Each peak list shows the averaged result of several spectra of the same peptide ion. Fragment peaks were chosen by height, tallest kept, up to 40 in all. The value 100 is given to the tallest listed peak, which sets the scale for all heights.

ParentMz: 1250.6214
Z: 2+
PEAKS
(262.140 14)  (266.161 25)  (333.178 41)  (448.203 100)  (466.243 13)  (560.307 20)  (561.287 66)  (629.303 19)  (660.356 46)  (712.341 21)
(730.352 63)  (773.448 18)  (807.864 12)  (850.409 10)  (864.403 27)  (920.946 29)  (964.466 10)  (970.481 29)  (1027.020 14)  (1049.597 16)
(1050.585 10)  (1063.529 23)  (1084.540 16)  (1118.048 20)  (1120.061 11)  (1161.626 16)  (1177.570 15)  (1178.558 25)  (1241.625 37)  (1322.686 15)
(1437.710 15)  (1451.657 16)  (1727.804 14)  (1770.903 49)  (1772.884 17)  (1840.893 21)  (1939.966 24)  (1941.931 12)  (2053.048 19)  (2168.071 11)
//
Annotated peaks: 262.140 (y2 +DK) | 333.178 (y3 +A) | 448.203 (y4 +N(+0.98)) | 561.287 (y5 +L) | 660.356 (y6 +V) | 773.448 (y7 +I) | 1049.597 (y9 +YI) | 1322.686 (y12 +TGD) | 1437.710 (y13 +D) | 1770.903 (y16 +PHV) | 1118.048 (y20^2) | 266.161 (b2 +HK) | 466.243 (b4 +AE) | 629.303 (b5 +Y) | 730.352 (b6 +T) | 964.466 (b8 +PH) | 1063.529 (b9 +V) | 1178.558 (b10 +D) | 1451.657 (b13 +TGD) | 807.864 (b14^2 +Y) | 1727.804 (b15 +I) | 864.403 (b15^2) | 1840.893 (b16 +I) | 920.946 (b16^2) | 1939.966 (b17 +V) | 970.481 (b17^2) | 2053.048 (b18 +L) | 1027.020 (b18^2) | 2168.071 (b19 +N(+0.98)) | 1084.540 (b19^2) | 1120.061 (b20^2 +A) | 1177.570 (b21^2 +D) | 712.341 (b6-18) | 1241.625 (parent-18^2) | 1050.585 (y9 iso1)
Hits: {"HKAEYTPHVDTGDYIIVLN(+0.98)ADK": "99%"}
Modifications: deamidation on N19; Calculated monoisotopic mass: 2499.2282 Da; Share of listed intensity explained: 92%; Taxon: Escherichia coli; Order not fixed by the main ion series: H1-K2, A3-E4, P7-H8, T11-D13

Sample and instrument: Organism of origin: Escherichia coli. The method of fragmentation was HCD.